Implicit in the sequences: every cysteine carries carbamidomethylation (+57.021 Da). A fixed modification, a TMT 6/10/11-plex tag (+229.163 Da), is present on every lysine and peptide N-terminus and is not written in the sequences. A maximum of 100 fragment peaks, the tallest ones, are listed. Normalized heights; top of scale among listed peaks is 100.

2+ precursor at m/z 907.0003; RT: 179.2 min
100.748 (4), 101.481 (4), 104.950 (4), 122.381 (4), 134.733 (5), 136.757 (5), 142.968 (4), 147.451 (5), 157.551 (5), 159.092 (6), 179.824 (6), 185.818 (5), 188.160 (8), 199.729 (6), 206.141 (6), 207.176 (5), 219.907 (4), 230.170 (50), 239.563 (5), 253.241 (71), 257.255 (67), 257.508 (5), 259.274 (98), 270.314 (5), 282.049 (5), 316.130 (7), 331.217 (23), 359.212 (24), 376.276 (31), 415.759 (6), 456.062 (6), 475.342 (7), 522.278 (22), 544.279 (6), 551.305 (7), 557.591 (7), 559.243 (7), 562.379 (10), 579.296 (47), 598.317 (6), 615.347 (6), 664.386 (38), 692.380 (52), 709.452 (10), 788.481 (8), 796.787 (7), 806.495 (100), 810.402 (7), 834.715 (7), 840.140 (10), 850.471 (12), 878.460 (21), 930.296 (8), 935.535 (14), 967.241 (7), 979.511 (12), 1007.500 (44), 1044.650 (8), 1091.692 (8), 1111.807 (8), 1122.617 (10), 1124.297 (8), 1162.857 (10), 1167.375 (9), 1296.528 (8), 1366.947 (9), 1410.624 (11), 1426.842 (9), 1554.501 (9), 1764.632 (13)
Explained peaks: y1 +K (376.28), y2 +V (475.34), y3 +S (562.38), y4 +F (709.45), y5 +P (806.50), y6 +E (935.54), b1 +E (359.21), b2 +Y (522.28), b3 +G (579.30), b4 +I (692.38), b5 +W (878.46), b6 +E (1007.50), y5-H2O (788.48), a1 (331.22), a3 (551.31), a4 (664.39), a6 (979.51), imm W (159.09), cleaved tag (230.17)
Putative peptide: EYGIWEPFSVK
How sure: 0.99
Elemental formula: C82[13C]8H131N15[15N]2O22
Error: -0.2 ppm
Share of listed intensity explained: 48%
Bonds covered: 10 of 10
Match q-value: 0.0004
Protein: T-complex protein 1 subunit gamma (MGAL_10B045518, A0A8B6E7D7)
Location: 482-492

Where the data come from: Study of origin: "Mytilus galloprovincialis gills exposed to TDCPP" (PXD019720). The analysed material came from Mytilus galloprovincialis. The digesting enzyme was trypsin. What were the spectra measured on? LTQ Orbitrap Elite.